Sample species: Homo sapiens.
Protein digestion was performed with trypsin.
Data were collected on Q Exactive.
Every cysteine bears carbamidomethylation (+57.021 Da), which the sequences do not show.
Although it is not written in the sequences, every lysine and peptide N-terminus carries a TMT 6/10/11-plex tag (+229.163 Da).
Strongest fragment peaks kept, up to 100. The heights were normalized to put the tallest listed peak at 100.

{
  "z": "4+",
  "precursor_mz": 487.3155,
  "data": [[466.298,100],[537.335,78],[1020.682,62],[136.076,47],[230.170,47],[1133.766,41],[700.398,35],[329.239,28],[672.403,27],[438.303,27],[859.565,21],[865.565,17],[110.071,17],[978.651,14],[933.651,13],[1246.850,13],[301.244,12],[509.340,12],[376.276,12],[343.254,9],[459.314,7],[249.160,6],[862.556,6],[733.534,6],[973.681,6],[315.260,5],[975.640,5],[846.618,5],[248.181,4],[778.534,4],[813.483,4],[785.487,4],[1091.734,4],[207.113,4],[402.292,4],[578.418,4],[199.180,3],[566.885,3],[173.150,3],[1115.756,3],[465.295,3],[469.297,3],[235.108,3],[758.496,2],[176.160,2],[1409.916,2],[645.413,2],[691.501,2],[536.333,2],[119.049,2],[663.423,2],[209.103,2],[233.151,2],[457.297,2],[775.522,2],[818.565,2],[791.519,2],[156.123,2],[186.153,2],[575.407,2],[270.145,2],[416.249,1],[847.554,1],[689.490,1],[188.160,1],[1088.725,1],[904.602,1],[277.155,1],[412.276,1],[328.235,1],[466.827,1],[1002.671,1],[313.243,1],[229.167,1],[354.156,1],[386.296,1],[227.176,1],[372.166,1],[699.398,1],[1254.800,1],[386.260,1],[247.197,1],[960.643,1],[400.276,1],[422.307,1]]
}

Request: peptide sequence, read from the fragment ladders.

The precursor sits at m/z 487.3155 with charge 4+, so the neutral mass is 1945.233 Da.

y series, read from the C-terminus, starting from water plus a proton (19.018):
y1 376.276: +357.258 = K(+229.16)
y2 733.534: +357.258 = K(+229.16)
y3 846.618: +113.084 = L/I
y4 933.651: +87.033 = S
y5 1020.682: +87.031 = S
y6 1133.766: +113.084 = L/I
y7 1246.850: +113.084 = L/I
y8 1409.916: +163.066 = Y
From the last y ion to the whole peptide (MH+): 536.32 = an unread stretch

The b-ion series, read from the N-terminus, with a start of 1.007 (one proton):
b1 329.239: +328.232 = V with the terminal +229.16
b2 466.298: +137.059 = H
b3 537.335: +71.037 = A
b4 700.398: +163.063 = Y
b5 813.483: +113.085 = L/I

The peptide in the match is VHAYIISSLKK, at 1945.233 Da by calculation. The steps do not tell L from I, so the letters chosen there are not shown by the ladders.

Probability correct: 99%
Peak labels: 376.276 = y1, 733.534 = y2, 846.618 = y3, 933.651 = y4, 1020.682 = y5, 1133.766 = y6, 1246.850 = y7, 1409.916 = y8, 329.239 = b1, 466.298 = b2, 537.335 = b3, 700.398 = b4, 813.483 = b5, 1002.671 = y5-H2O, 1115.756 = y6-H2O, 301.244 = a1, 438.303 = a2, 509.340 = a3, 672.403 = a4, 785.487 = a5, 199.180 = int(II-CO), 207.113 = int(AY-CO), 209.103 = int(HA), 227.176 = int(II), 235.108 = int(AY), 249.160 = int(YI-CO), 277.155 = int(YI), 372.166 = int(HAY), 645.413 = int(SSLK), 110.071 = immonium H, 136.076 = immonium Y, 230.170 = intact tag